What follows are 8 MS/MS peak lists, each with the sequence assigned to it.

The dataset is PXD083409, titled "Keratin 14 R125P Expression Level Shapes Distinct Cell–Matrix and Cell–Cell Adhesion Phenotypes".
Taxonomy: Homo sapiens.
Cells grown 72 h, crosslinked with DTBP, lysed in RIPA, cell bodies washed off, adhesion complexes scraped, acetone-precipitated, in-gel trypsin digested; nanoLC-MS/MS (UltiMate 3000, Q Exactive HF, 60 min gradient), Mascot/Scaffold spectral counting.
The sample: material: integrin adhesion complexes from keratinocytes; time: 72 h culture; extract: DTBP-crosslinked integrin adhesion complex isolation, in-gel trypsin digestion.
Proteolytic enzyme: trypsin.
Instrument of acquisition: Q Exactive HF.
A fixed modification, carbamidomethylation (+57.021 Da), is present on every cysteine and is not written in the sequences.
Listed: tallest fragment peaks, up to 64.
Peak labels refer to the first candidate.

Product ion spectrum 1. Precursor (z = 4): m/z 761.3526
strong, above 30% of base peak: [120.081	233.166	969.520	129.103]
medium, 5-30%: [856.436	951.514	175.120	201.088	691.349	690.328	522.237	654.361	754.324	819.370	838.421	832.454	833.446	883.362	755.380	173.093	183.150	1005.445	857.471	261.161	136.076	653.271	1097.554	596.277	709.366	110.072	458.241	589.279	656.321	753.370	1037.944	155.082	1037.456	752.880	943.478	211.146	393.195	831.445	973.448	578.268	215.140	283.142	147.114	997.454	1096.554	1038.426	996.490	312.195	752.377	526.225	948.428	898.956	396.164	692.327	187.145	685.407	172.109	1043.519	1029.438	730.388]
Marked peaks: y1 at 175.120, y3 at 393.195, y4 at 522.237, y5 at 653.271, y6 at 754.324, y7 at 883.362, y17 2+ at 1037.456, b2 at 261.161, b6 at 656.321, b7 at 755.380, b8 at 856.436, b9 at 969.520, y4-CH4SO at 458.241, y5-CH4SO at 589.279, y6-CH4SO at 690.328, y7-CH4SO at 819.370, y17-CH4SO 2+ at 1005.445, b8-H2O at 838.421, b9-H2O at 951.514, a2 at 233.166, internal PG at 155.082, internal EA-CO at 173.093, internal IP-CO at 183.150, internal TI-CO at 187.145, internal EA at 201.088, internal IP at 211.146, internal TI at 215.140, internal PGQ at 283.142, internal TIP at 312.195, internal SNGH at 396.164, internal PGQQD at 526.225, imm(H) at 110.072, imm(F) at 120.081
Leading candidate: FLSNGHVTIPGQQDKDM(+15.99)FQETMEAM(+15.99)R
Match confidence: 0.90
Next best: none close
Measured neutral mass: 3041.381 Da

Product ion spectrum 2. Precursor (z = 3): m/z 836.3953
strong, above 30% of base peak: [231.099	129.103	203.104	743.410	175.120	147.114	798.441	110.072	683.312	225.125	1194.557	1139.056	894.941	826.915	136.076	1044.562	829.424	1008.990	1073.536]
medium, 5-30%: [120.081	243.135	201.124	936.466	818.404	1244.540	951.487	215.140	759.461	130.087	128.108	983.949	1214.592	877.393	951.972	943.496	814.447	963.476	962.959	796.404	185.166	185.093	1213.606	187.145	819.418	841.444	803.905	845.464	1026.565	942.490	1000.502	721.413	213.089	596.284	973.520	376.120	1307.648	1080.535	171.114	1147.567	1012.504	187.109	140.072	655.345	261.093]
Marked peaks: y1 at 147.114, y5 at 655.345, y7 at 841.444, y9 at 1026.565, y15 2+ at 829.424, y16 2+ at 894.941, y17 2+ at 951.487, y18 2+ at 1008.990, y19 2+ at 1073.536, y20 2+ at 1139.056, b2 at 231.099, b16 2+ at 877.393, y1-H2O at 129.103, y1-NH3 at 130.087, y17-H2O 2+ at 942.490, y18-NH3 2+ at 1000.502, y21-H2O 2+ at 1194.557, b2-H2O at 213.089, a2 at 203.104, internal MED at 376.120, imm(H) at 110.072
Leading candidate: TEMEDLMSSKDDVGKSVHELEK
Match confidence: 0.99
Next best: none close
Measured neutral mass: 2506.164 Da

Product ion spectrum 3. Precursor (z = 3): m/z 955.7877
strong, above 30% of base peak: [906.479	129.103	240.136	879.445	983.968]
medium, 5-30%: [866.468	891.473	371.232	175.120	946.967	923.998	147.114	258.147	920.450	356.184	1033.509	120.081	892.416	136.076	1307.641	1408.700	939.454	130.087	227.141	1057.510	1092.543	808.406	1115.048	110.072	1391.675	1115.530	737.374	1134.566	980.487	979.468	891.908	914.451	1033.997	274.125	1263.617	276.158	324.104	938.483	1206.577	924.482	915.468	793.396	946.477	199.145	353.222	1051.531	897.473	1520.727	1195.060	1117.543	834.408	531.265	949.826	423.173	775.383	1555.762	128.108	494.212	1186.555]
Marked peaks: y1 at 147.114, y2 at 276.158, y7 at 737.374, y8 at 808.406, b2 at 258.147, b3 at 371.232, b4 at 531.265, b6 at 793.396, b9 at 1092.543, y1-H2O at 129.103, y1-NH3 at 130.087, b2-H2O at 240.136, b3-H2O at 353.222, b6-H2O at 775.383, b21-H2O 2+ at 1186.555, internal CYV at 423.173, internal CYVA at 494.212, imm(F) at 120.081, imm(Y) at 136.076
Leading candidate: EKLCYVALDFEQEMAMVASSSSLEK
Match confidence: 0.85
Next best: none close
Measured neutral mass: 2864.341 Da

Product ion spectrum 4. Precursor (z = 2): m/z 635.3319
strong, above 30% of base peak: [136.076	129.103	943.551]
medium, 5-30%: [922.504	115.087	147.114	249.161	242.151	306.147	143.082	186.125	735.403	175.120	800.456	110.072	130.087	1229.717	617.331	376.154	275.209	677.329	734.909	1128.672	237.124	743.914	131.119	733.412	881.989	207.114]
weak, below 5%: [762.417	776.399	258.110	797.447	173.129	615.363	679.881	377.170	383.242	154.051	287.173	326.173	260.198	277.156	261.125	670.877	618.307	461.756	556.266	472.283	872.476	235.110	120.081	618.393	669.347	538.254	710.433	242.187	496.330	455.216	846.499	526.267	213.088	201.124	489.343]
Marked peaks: y1 at 147.114, y3 at 383.242, y4 at 496.330, y8 at 922.504, y8 2+ at 461.756, b2 at 201.124, y1-H2O at 129.103, y1-NH3 at 130.087, y9-H2O 2+ at 526.267, a2 at 173.129, imm(H) at 110.072
Leading candidate: ISM(+15.99)PDVDLHVK
Match confidence: 0.90
Next best: none close
Measured neutral mass: 1268.649 Da

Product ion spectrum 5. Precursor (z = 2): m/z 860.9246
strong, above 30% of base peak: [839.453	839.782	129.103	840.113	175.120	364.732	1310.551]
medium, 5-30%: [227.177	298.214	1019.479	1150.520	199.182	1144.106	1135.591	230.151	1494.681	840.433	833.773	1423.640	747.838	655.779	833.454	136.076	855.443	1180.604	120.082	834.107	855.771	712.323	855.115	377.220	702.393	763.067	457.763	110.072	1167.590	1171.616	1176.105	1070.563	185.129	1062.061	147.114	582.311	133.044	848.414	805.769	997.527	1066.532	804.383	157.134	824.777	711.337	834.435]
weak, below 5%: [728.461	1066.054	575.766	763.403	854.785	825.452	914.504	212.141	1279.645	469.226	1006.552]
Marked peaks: y1 at 175.120, y3 at 469.226, y4 at 582.311, y6 at 848.414, y8 at 1019.479, y9 at 1150.520, y9 2+ at 575.766, y10 at 1310.551, y10 2+ at 655.779, y11 at 1423.640, y11 2+ at 712.323, y12 at 1494.681, y12 2+ at 747.838, y13 2+ at 804.383, b2 at 227.177, b3 at 298.214, a2 at 199.182, imm(H) at 110.072, imm(C(cam)) at 133.044, imm(Y) at 136.076
Leading candidate: ILALCMGNHELYMR
Match confidence: 0.99
Next best: none close
Measured neutral mass: 1719.835 Da

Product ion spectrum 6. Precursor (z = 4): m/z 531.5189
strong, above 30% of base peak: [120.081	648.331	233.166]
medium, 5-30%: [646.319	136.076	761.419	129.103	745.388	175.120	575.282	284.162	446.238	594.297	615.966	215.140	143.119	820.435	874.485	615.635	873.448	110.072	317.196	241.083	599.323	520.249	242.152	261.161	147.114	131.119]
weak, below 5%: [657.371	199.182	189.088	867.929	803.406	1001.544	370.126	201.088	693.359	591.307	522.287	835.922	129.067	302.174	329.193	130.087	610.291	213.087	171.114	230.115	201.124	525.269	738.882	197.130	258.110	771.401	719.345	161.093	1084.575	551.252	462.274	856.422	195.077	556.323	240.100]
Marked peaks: y1 at 175.120, y3 at 317.196, y4 at 446.238, y5 at 575.282, y6 at 646.319, y7 at 745.388, y8 at 873.448, y9 at 1001.544, y13 2+ at 738.882, y14 2+ at 803.406, y15 2+ at 867.929, b2 at 261.161, y8-NH3 at 856.422, y10-CH4SO at 1084.575, y14-CH4SO 2+ at 771.401, y15-CH4SO 2+ at 835.922, a2 at 233.166, internal VA-CO at 143.119, internal VA at 171.114, internal EA at 201.088, internal QE-CO at 230.115, internal QE-H2O at 240.100, internal LQ at 242.152, internal QE at 258.110, imm(F) at 120.081
Leading candidate: FLQEEAEKM(+15.99)KQVAEEAAR
Match confidence: 0.99
Next best: none close
Measured neutral mass: 2122.046 Da

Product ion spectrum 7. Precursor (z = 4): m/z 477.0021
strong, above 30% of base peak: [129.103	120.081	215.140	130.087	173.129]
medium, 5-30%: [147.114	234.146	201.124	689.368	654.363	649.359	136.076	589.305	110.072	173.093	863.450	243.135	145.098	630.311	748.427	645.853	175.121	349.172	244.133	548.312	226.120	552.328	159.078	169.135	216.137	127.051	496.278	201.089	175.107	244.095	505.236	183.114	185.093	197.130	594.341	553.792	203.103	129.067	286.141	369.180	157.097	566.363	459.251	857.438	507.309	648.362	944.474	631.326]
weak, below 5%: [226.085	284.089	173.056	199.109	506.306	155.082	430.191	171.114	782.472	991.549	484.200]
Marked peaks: y1 at 147.114, y2 at 234.146, y3 at 349.172, y5 at 548.312, y6 at 649.359, y7 at 748.427, y8 at 863.450, y9 at 991.549, y9 2+ at 496.278, y10 2+ at 553.792, y11 2+ at 589.305, y12 2+ at 645.853, y13 2+ at 689.368, b2 at 243.135, y1-H2O at 129.103, y1-NH3 at 130.087, y2-H2O at 216.137, a2 at 215.140, internal GDL at 286.141
Leading candidate: LEGDLSLADKDVTAKDSK
Match confidence: 0.99
Next best: none close
Measured neutral mass: 1903.979 Da

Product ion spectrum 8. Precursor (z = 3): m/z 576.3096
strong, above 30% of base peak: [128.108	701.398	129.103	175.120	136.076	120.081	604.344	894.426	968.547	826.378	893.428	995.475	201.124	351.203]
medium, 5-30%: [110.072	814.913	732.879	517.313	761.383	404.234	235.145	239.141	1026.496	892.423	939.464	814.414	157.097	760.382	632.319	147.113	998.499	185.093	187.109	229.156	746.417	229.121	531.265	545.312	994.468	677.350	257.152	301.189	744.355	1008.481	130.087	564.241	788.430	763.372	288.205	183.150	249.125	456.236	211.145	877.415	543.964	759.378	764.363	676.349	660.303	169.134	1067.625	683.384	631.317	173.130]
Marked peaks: y1 at 147.113, y3 at 301.189, y9 at 968.547, y10 at 1067.625, y15 2+ at 814.414, b2 at 229.121, b6 at 660.303, b7 at 759.378, y1-H2O at 129.103, y1-NH3 at 130.087, a2 at 201.124, y15 2+ M+1 at 814.913
Leading candidate: VEGDMKVPDVDIKGPK
Match confidence: 0.90
Next best: none close
Measured neutral mass: 1725.907 Da